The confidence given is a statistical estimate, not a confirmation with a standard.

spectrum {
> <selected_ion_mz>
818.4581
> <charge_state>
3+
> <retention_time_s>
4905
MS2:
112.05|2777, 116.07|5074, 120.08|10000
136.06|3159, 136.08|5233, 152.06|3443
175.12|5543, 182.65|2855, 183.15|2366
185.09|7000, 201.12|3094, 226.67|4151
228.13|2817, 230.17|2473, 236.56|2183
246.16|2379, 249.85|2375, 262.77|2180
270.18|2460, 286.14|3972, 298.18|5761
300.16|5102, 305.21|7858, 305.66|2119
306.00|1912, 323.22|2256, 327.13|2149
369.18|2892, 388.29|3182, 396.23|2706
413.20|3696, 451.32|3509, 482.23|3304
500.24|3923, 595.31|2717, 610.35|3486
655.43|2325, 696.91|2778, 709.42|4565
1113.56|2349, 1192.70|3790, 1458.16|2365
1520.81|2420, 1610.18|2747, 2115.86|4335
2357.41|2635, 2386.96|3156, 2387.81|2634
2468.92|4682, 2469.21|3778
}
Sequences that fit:
1) (ac)-AALDSLSLFTSLGLSEQK(tmtpro)AR (90%)
Modified residues: acetylation on the N-terminus and a TMTpro tag on K18; Theoretical neutral mass: 2452.3498 Da; Error: +1.1 ppm; Explained intensity: 38%; Bond coverage: 8 of 19; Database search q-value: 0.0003; Source protein: Glutamine--tRNA ligase (QARS1, P47897)
Peaks accounted for:
120.08: F immonium
305.21: tag ion
185.09: b2
298.18: b3
175.12: y1
300.16: internal-ALD
500.24: b5
1192.70: y8
413.20: b4
482.23: b5-H2O
696.91: y10(2+)
595.31: b6-H2O
270.18: a3
246.16: y2

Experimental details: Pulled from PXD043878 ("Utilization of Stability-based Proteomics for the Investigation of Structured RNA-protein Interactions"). Taxon: Homo sapiens. Conditions of this sample: strain: LNCaP; material: nuclear lysate. The proteins underwent trypsin digestion. Precursors were fragmented using HCD; instrument: Orbitrap Exploris 480.